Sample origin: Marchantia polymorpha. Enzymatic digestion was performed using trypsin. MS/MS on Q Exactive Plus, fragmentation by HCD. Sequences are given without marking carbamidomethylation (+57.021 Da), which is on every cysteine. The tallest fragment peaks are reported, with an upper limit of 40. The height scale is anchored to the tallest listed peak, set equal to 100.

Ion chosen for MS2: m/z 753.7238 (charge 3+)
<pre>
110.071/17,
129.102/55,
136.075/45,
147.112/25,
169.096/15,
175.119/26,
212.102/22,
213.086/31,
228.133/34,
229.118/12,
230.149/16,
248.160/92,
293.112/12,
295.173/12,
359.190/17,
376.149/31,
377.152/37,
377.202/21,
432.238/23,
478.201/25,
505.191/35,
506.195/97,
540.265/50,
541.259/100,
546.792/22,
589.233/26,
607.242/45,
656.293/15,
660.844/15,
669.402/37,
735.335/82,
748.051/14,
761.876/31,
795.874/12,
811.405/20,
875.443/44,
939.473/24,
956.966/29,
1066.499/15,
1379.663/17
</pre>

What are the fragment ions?
y1-H2O	129.102
imm. Y	136.075
y1	147.112
y2-H2O	230.149
y2	248.160
b8-NH3 2+	432.238
b10 2+	546.792
b12 2+	660.844
b6	669.402
precursor-NH3 3+	748.051
b14 2+	761.876
b15 2+	811.405
b16 2+	875.443
y8	939.473
b17 2+	956.966
y12	1379.663

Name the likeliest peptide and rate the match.
RDVAVKPNPDEVSDVQYVTK (0.99)